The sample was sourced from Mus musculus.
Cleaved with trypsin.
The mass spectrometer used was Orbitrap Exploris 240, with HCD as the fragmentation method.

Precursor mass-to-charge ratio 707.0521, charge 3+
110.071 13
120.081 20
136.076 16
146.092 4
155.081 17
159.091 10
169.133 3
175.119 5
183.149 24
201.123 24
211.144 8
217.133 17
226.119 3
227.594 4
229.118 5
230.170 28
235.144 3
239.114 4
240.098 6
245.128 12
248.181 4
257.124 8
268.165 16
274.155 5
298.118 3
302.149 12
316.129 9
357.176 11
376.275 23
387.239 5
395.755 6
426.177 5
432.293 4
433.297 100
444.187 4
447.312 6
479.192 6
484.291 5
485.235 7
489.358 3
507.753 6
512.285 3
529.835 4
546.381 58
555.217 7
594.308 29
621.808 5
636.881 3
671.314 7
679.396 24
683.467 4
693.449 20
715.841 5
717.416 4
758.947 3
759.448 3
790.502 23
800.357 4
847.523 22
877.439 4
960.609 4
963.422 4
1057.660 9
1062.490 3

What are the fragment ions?
120.081 [immonium F]; 136.076 [immonium Y]; 155.081 [int GP]; 159.091 [immonium W]; 183.149 [int PL-CO]; 201.123 [a2]; 211.144 [int PL]; 217.133 [int PF-CO]; 229.118 [b2]; 230.170 [tag ion]; 245.128 [int PF]; 257.124 [int QQ]; 268.165 [int PLG]; 298.118 [int WE-H2O]; 302.149 [int GPF]; 316.129 [int WE]; 357.176 [b3]; 376.275 [y1]; 387.239 [y5-NH3++]; 395.755 [y5++]; 426.177 [int QWE-H2O]; 433.297 [y2]; 444.187 [int QWE]; 479.192 [int WEY]; 485.235 [b4]; 512.285 [int PLGPF]; 546.381 [y3]; 671.314 [b5]; 693.449 [y4]; 790.502 [y5]; 800.357 [b6]; 847.523 [y6]; 960.609 [y7]; 963.422 [b7]; 1057.660 [y8]; 1062.490 [b8]

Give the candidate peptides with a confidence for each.
DIQQWEYVPLGPFLGK[TMT6plex]
Conf.: very high
Could also be: -

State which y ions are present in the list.
y1, y2, y3, y4, y5, y6, y7 and y8.